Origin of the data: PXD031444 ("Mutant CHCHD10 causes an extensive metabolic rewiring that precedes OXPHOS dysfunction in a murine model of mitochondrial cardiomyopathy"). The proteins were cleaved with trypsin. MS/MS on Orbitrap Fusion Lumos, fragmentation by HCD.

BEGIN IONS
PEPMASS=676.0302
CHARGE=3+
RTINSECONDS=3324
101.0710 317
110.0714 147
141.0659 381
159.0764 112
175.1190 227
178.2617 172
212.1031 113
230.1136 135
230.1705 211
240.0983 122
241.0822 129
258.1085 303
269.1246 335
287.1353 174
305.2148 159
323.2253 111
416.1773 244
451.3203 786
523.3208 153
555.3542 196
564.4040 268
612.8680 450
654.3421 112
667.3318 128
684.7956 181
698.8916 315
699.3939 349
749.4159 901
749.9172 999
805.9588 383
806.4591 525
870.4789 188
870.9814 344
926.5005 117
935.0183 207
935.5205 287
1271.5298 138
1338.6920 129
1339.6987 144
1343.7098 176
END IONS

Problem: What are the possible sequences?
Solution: GTQEITGDDRFELIK[TMTpro]
Estimated confidence: 99%

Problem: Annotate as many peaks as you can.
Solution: 749.9172 [y10++ isotope]; 749.4159 [y10++]; 451.3203 [y1]; 806.4591 [y11++ isotope]; 612.8680 [y7++]; 805.9588 [y11++]; 141.0659 [b2-H2O]; 699.3939 [y9++ isotope]; 870.9814 [y12++ isotope]; 269.1246 [b3-H2O]; 101.0710 [imm. Q]; 698.8916 [y9++]; 258.1085 [internal QE]; 564.4040 [y2]; 416.1773 [b4]; 555.3542 [y6++]; 870.4789 [y12++]; 287.1353 [b3]; 305.2148 [whole tag]; 230.1136 [internal TQ]; 240.0983 [internal QE-H2O]; 212.1031 [internal TQ-H2O]; 159.0764 [b2]

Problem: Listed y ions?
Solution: y1, y2, y6, y7, y9, y10, y11 and y12.

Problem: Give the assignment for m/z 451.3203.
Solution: Ion: y1. m/z: 451.3203. Corresponds to the last residue (K), charge 1+.

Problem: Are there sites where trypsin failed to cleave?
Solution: The count is 1, after R10.

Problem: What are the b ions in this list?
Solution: b2, b3 and b4.